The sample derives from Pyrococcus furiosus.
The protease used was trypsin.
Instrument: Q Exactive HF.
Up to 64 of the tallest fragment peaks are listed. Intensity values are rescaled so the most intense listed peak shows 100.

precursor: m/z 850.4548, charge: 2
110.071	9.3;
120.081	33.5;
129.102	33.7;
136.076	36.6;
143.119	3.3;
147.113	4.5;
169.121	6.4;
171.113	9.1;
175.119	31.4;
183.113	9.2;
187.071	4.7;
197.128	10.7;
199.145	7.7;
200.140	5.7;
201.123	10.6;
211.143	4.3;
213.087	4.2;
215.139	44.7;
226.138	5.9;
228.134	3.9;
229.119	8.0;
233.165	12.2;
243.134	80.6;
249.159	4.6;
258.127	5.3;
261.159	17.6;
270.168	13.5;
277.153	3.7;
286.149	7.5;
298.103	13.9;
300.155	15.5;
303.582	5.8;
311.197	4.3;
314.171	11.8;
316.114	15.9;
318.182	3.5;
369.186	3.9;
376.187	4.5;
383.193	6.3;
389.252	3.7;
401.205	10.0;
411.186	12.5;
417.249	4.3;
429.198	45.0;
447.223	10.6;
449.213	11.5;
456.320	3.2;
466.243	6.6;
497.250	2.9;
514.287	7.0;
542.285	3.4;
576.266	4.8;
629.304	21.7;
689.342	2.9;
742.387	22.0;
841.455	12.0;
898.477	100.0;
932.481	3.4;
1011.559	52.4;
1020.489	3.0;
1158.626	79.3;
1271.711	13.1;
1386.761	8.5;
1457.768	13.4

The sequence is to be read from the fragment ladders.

Precursor (2+) at m/z 850.4548: neutral mass 1698.895 Da.

y series from the C-terminal end, starting value H2O + H+ (19.018):
y1 175.119: +156.101 = R
y3 466.243: +291.124 = perhaps Q + Y (order unknown)
y4 629.304: +163.061 = Y
y5 742.387: +113.083 = L/I
y6 841.455: +99.068 = V
y7 898.477: +57.022 = G
y8 1011.559: +113.082 = L/I
y9 1158.626: +147.067 = F
y10 1271.711: +113.085 = L/I
y12 1457.768: +186.057 = perhaps A + D, or E + G (order unknown)
Last y -> MH+ (whole peptide): 242.13 = perhaps E + L/I, or K + N (order unknown)

b fragments, read from the N-terminus, starting with one proton (1.007):
b2 243.134: +242.127 = perhaps E + L/I, or K + N (order unknown)
b3 314.171: +71.037 = A
b4 429.198: +115.027 = D
b5 542.285: +113.087 = L/I

These steps get as far as [242.127 Da]ADLFLGVLY[291.124 Da]R, leaving the gaps open. Mass does not tell L from I, so L stands for either.

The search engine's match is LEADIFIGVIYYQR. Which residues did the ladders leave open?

242.127 Da is LE, whose residues add up to 242.127.
291.124 Da is YQ, whose residues add up to 291.122.
The whole peptide comes to 1698.898 Da, against 1698.895 measured.

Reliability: very high, 99%
Explained peaks:
120.081,immonium F
136.076,immonium Y
143.119,int. IG-CO
171.113,int. IG
175.119,y1
187.071,int. AD
201.123,int. DI-CO
215.139,a2
229.119,int. DI
233.165,int. IF-CO
243.134,b2
249.159,int. IY-CO
261.159,int. IF
277.153,int. IY
286.149,y2-NH3
298.103,int. EAD-H2O
300.155,int. ADI
314.171,b3
316.114,int. EAD
318.182,int. FIG
376.187,int. DIF
401.205,a4
411.186,b4-H2O
417.249,int. FIGV
429.198,b4
447.223,int. ADIF
449.213,y3-NH3
466.243,y3
514.287,a5
542.285,b5
629.304,y4
742.387,y5
841.455,y6
898.477,y7
1011.559,y8
1158.626,y9
1271.711,y10
1457.768,y12